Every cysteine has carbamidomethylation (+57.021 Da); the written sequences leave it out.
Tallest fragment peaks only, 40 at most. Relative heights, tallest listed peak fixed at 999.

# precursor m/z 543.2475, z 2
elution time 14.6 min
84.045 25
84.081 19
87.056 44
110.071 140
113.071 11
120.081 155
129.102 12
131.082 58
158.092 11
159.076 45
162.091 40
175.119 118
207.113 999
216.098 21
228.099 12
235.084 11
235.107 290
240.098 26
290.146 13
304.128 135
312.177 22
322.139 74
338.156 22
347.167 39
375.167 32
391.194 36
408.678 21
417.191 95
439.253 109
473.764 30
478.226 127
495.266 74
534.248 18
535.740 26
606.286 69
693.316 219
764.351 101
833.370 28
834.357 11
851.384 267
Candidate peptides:
1) SFSASQSTDR: 99%
Modified residues: none
Theoretical neutral mass: 1084.4785 Da
Precursor error: +1.8 ppm
Bond coverage: 8 of 9
Organism: Homo sapiens
Observed mass: 1084.480 Da
Order not shown by the fragments: S1-F2
Marked peaks:
84.045 25 <Imm-Q-NH3>
84.081 19 <none>
87.056 44 <none>
110.071 140 <none>
113.071 11 <none>
120.081 155 <Imm-F>
129.102 12 <none>
131.082 58 <int SA-CO>
158.092 11 <y1-NH3>
159.076 45 <int SA>
162.091 40 <none>
175.119 118 <y1>
207.113 999 <a2>
216.098 21 <int SQ>
228.099 12 <none>
235.084 11 <none>
235.107 290 <b2>
240.098 26 <none>
290.146 13 <y2>
304.128 135 <b3-H2O>
312.177 22 <none>
322.139 74 <b3>
338.156 22 <y6-H2O^2>
347.167 39 <none>
375.167 32 <b4-H2O>
391.194 36 <y3>
408.678 21 <none>
417.191 95 <y8-H2O^2>
439.253 109 <none>
473.764 30 <none>
478.226 127 <y4>
495.266 74 <none>
534.248 18 <none>
535.740 26 <none>
606.286 69 <y5>
693.316 219 <y6>
764.351 101 <y7>
833.370 28 <y8-H2O>
834.357 11 <y8-NH3>
851.384 267 <y8>

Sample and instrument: Sample: Homo sapiens. Proteins were subjected to digestion with trypsin. Spectra were acquired by HCD fragmentation.